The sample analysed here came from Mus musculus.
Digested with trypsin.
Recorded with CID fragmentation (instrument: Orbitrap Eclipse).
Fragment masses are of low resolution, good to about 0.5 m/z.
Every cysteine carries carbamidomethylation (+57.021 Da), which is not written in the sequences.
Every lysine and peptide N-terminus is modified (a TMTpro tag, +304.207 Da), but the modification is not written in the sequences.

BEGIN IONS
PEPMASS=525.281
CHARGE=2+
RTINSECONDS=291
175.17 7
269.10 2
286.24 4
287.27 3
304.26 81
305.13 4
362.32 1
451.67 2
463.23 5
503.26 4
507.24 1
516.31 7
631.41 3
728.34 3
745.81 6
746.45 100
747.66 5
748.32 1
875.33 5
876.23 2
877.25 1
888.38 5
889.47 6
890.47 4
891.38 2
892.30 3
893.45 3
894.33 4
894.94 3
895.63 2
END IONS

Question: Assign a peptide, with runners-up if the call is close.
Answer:
- GTPADER [secure]

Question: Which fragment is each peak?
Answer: y1 (175.17), y2-H2O (286.24), y2 (304.26), b2 (463.23), parent-H2O++ (516.31), b4 (631.41), b5-H2O (728.34), b5 (746.45), b6 (875.33), b6 isotope (876.23)

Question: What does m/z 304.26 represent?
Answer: It is y2 at m/z 304.26: the last 2 residues (ER), charge 1+.

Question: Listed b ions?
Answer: b2, b4, b5 and b6.

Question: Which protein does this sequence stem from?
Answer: Kinesin family member 13B (Kif13b, A0A286YCV9), residues 1239 to 1245.